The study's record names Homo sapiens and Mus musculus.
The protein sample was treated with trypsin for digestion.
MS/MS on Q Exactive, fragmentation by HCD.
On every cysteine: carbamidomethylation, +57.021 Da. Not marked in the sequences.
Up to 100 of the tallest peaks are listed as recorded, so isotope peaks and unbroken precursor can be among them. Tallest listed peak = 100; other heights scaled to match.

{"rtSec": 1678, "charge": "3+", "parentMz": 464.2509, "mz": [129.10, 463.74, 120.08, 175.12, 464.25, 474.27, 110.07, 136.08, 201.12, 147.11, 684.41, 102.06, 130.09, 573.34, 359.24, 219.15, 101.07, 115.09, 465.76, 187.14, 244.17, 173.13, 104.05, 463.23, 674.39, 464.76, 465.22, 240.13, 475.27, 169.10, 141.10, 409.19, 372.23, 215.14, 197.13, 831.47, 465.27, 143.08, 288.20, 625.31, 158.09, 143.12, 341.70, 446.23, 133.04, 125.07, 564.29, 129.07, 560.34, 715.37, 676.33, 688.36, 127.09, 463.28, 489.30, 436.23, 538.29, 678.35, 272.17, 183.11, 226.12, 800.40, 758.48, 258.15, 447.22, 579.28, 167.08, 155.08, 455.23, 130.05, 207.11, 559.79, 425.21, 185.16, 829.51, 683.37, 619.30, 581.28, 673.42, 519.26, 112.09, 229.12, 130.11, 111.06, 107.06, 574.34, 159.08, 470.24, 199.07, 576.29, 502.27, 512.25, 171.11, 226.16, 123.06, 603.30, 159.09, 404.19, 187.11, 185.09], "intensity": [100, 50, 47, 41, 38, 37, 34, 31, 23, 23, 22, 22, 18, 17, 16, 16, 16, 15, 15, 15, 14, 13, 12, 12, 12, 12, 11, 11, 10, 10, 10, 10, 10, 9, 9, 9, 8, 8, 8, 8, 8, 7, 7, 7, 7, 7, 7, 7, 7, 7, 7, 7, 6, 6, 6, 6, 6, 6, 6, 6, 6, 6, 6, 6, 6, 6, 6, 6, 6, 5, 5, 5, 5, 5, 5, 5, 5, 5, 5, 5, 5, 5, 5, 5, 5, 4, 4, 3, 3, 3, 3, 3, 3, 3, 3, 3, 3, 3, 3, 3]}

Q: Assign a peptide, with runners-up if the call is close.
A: IKAM[+15.9949]QETVDALR (confidence 0.99)

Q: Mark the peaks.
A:
175.12,y(1)+
288.20,y(2)+
359.24,y(3)+
474.27,y(4)+
573.34,y(5)+
674.39,y(6)+
158.09,y(1)-NH3+
800.40,b(7)-H2O+
464.25,prec+++
101.07,imm Q
102.06,imm E
104.05,imm M
112.09,imm R-NH3
475.27,y(4)+ iso1
574.34,y(5)+ iso1

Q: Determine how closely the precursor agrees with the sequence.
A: The m/z calculates to 464.2501, so the error is +1.6 ppm.

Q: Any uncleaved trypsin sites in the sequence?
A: missed=1; after K2.

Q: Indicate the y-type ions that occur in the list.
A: y1, y2, y3, y4, y5 and y6.